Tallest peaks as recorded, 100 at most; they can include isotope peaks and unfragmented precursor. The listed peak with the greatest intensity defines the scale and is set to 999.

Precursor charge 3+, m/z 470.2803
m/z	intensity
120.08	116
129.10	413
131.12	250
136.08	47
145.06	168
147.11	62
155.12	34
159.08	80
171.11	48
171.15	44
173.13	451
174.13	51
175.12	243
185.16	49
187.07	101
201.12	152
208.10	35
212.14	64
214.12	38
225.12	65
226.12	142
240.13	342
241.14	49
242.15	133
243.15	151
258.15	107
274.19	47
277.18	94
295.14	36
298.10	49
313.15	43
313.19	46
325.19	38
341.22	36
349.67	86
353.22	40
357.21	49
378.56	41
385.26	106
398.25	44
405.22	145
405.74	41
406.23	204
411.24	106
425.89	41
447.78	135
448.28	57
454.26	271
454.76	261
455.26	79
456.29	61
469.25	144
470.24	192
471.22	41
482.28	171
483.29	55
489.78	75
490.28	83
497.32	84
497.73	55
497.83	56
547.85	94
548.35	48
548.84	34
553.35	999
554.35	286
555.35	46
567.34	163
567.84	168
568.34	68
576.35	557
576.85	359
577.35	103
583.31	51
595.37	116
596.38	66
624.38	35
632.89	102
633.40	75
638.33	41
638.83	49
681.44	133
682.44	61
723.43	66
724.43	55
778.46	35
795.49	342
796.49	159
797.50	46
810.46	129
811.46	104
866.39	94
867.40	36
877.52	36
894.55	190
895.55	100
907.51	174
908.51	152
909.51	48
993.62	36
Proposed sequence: GSLGTVVNKPAPLR - almost certain
PTMs: none
Theoretical neutral mass: 1407.8198 Da
Error: -0.5 ppm
Bond coverage: 10 of 13
Observed mass: 1407.819 Da
Stretches of unproven order: G1-S2, G4-T5, P12-L13
Peak identities:
- b2+, 145.06
- internal GT, 159.08
- internal LG, 171.11
- internal SL-CO, 173.13
- internal SL-CO isotope, 174.13
- y1+, 175.12
- internal SL, 201.12
- internal VN, 214.12
- b3-H2O+, 240.13
- b3-H2O+ isotope, 241.14
- internal NK, 243.15
- b3+, 258.15
- y5++, 277.18
- internal VVN, 313.19
- y6++, 341.22
- internal GTVV, 357.21
- y3+, 385.26
- y7++, 398.25
- y8++, 447.78
- y4+, 456.29
- y5+, 553.35
- y5+ isotope, 554.35
- y5+ 2nd isotope, 555.35
- y11-H2O++, 567.34
- y11-H2O++ isotope, 567.84
- y11-H2O++ 2nd isotope, 568.34
- y11++, 576.35
- y11++ isotope, 576.85
- y11++ 2nd isotope, 577.35
- y12-NH3++, 624.38
- y12++, 632.89
- y12++ isotope, 633.40
- y6+, 681.44
- y6+ isotope, 682.44
- y7-NH3+, 778.46
- y7+, 795.49
- y7+ isotope, 796.49
- y7+ 2nd isotope, 797.50
- y8-NH3+, 877.52
- y8+, 894.55
- y8+ isotope, 895.55
- y9+, 993.62

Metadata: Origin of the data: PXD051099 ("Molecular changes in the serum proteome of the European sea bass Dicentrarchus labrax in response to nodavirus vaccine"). The sample derives from Dicentrarchus labrax. The sample: material: blood serum. The protease used was trypsin. Spectrometer: Orbitrap Exploris 480.